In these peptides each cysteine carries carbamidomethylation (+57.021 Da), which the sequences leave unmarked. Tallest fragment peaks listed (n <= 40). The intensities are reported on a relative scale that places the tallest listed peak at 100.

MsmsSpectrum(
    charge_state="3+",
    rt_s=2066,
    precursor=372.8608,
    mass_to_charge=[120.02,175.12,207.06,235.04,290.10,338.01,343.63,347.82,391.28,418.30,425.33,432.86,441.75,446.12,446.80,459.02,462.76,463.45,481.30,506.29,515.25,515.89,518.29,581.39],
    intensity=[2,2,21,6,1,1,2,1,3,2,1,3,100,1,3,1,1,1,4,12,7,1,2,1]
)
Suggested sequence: SFTSLYKDR (99%)
Calculated monoisotopic mass: 1115.5611 Da
Backbone bonds with an ion: 3 of 8
Precursor neutral mass: 1115.561 Da
Residues whose order the peaks leave open: S4-R9
Peak assignments:
  207.06 a2
  235.04 b2
  391.28 y6(2+)
  432.86 y7-18(2+)
  441.75 y7(2+)
  506.29 y8-18(2+)
  515.25 y8(2+)

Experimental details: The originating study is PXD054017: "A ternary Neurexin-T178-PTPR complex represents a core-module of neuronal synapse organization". The study covers Mus musculus and Rattus norvegicus. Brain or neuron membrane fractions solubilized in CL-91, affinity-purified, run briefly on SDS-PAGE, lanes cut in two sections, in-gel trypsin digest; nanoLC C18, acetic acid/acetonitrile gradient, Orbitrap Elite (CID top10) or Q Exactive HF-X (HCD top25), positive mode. Digestion enzyme: trypsin. Fragments were measured at unit resolution, so match them within 0.5 m/z.